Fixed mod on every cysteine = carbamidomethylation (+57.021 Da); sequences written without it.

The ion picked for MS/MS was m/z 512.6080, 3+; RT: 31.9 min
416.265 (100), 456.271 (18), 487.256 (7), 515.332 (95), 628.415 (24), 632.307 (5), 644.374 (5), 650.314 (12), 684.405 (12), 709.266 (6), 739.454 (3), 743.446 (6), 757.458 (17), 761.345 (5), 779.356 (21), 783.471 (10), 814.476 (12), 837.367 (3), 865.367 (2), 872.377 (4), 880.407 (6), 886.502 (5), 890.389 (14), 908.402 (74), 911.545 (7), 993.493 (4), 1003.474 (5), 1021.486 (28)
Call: AKGETYEEIVGLAR
Conf.: 0.90
Elemental formula: C67H110N18O23 | Monoisotopic mass: 1534.7991 Da | Precursor mass error: +2.0 ppm | Matched intensity: 83% | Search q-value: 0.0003 | Stretches of unproven order: A1-T5, G11-R14
Matched peaks:
416.27	y4
515.33	y5
628.42	y6
757.46	y7
886.50	y8
487.26	b5
650.31	b6
779.36	b7
908.40	b8
1021.49	b9
739.45	y7-H2O
632.31	b6-H2O
761.35	b7-H2O
890.39	b8-H2O
1003.47	b9-H2O
880.41	a8
993.49	a9

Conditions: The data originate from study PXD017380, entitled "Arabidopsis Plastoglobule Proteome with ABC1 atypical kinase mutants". In terms of species, the sample is from Arabidopsis thaliana. Recorded for this sample: strain: Col-0; time: 2.5 weeks growth; medium: soil, 16 hour photoperiod. Digested with trypsin. Instrument of acquisition: Q Exactive.